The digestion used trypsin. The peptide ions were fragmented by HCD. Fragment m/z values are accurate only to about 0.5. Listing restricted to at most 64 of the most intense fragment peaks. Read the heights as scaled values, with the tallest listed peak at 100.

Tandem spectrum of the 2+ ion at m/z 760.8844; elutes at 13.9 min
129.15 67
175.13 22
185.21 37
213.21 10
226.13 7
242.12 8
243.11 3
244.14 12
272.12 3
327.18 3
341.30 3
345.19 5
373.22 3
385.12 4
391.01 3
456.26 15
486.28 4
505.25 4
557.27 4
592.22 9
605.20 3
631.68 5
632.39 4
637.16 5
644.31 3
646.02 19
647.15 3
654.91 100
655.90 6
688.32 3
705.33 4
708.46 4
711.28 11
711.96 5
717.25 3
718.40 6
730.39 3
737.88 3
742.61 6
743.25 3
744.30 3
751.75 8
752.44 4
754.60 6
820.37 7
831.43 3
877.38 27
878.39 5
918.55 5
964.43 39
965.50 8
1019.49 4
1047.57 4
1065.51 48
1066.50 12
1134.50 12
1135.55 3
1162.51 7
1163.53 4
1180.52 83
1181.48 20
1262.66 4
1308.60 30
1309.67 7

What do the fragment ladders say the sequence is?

The precursor sits at m/z 760.8844 with charge 2+, so the neutral mass is 1519.754 Da.

y series, read from the C-terminus, beginning at water plus a proton (19.018):
y1 175.13: +156.11 = R
y? 505.25: +330.12 = an unassigned stretch
y? 592.22: +86.97 = S
y? 705.33: +113.11 = L/I
y? 820.37: +115.04 = maybe D
y? 877.38: +57.01 = G
y? 964.43: +87.05 = S
y? 1065.51: +101.08 = T
y? 1180.52: +115.01 = D
y? 1308.60: +128.08 = K/Q
Difference between MH+ and the last y ion: 212.16 = a gap, perhaps D + P, or L/I + V

b ions: N-terminus first, starting mass one proton (1.007):
b2 213.21: +212.20 = a gap, perhaps D + P, or L/I + V
b3 341.30: +128.09 = K/Q
b4 456.26: +114.96 = D
b5 557.27: +101.01 = T
b6 644.31: +87.04 = S

These steps get as far as [212.20](K/Q)DTSG[115.04]LS[330.12]R, leaving the gaps open. Leu and Ile weigh the same, so both are written L.

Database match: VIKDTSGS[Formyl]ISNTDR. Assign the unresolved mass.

The gap of 212.20 is VI, calculated 212.152.
The gap of 115.04 is S[Formyl], calculated 115.027.
The gap of 330.12 is NTD, calculated 330.118.
The peptide's calculated mass is 1519.748 Da.

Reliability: probable, 90%
Fragment annotation: y1 175.13, a2 185.21, b2 213.21, y2-H2O 272.12, b3 341.30, y3-H2O 373.22, b4 456.26, y4 505.25, b5 557.27, y5 592.22, b6 644.31, y12-H2O++ 646.02, y12++ 654.91, y6-NH3 688.32, y6 705.33, y13++ 711.28, y7 820.37, y8 877.38, y8 iso1 878.39, y9 964.43, y9 iso1 965.50, y10-H2O 1047.57, y10 1065.51, y10 iso1 1066.50, y11-H2O 1162.51, y11 1180.52, y11 iso1 1181.48, y12 1308.60, y12 iso1 1309.67